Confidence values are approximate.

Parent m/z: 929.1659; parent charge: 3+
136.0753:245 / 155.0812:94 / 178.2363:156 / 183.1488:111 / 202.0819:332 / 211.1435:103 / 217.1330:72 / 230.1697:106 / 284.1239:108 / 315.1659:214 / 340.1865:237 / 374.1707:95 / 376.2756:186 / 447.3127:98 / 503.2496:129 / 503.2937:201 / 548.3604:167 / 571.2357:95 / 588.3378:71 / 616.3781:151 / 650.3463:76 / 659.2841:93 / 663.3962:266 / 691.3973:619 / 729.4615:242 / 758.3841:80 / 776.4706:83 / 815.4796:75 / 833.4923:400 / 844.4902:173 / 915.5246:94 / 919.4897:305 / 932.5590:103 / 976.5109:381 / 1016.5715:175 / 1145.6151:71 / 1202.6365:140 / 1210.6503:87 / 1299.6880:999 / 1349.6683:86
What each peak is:
y5: 503.2937
y6 +L: 616.3781
y7 +I: 729.4615
y8 +D: 844.4902
y9 +A: 915.5246
y10 +T: 1016.5715
y11 +E: 1145.6151
y12 +G: 1202.6365
y13 +P: 1299.6880
y13^2: 650.3463
b2 +SN: 202.0819
b3 +L: 315.1659
b8: 758.3841
b12: 1210.6503
int. PG: 155.0812
int. IP-CO: 183.1488
int. IP: 211.1435
int. PGE: 284.1239
int. PLE: 340.1865
int. PLEY: 503.2496
int. PGETAD: 571.2357
immonium Y: 136.0753
Proposed peptide: SNLVGMGVIPLEYLPGETADILGLTGR
Estimated probability: 0.99
PTMs: none
Elemental formula: C124H205N31O39S
From protein: Iron-responsive element-binding protein 1 (ACO1, A0ABI7X6T6)
Protein positions: 839-865
Neutral mass: 2784.476 Da
Order taken from the database: S1-N2, V4-V8, I9-E12, Y13-L14, G23-R27

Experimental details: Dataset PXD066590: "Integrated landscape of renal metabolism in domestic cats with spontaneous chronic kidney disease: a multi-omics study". Taxonomy: Felis catus. Experimental condition: material: kidney medulla. Proteins were cut into peptides with trypsin. Measurements were performed with Orbitrap Fusion Lumos as the instrument.